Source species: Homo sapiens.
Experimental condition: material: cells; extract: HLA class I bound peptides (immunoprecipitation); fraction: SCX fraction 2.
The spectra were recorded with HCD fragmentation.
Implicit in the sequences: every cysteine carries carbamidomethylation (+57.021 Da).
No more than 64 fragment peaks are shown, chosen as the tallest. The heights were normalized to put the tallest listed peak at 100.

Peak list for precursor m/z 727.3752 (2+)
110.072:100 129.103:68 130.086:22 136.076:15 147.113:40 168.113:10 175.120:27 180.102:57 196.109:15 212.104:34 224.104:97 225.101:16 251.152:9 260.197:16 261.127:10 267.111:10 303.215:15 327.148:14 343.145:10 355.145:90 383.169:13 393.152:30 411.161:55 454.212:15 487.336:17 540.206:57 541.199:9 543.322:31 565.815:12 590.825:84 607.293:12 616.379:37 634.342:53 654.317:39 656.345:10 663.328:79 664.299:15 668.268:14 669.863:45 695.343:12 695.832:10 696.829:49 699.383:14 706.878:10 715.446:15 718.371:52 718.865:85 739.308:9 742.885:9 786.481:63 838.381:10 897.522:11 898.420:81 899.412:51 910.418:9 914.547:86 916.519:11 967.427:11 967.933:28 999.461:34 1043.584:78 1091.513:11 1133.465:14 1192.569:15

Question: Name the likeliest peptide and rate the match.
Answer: DASHEQAVEAIRK, 0.99

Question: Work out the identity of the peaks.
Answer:
y1	147.113
y2	303.215
y4	487.336
y5	616.379
y6	715.446
y7	786.481
y8	914.547
y9	1043.584
y10 2+	590.825
y11 2+	634.342
y12 2+	669.863
b4	411.161
b5	540.206
b6	668.268
b7	739.308
b8	838.381
b12 2+	654.317
y1-H2O	129.103
y1-NH3	130.086
y8-NH3	897.522
b4-H2O	393.152
a4	383.169
prec-H2O 2+	718.371
prec-NH3 2+	718.865
internal-SH	225.101
internal-HE	267.111
imm(H)	110.072

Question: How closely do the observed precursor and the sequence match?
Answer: Calculated m/z: 727.3733; error: +2.6 ppm.

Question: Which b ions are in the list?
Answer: b4, b5, b6, b7, b8 and b12.

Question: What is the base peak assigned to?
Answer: The signal at m/z 110.072 is annotated imm(H): the immonium ion of histidine.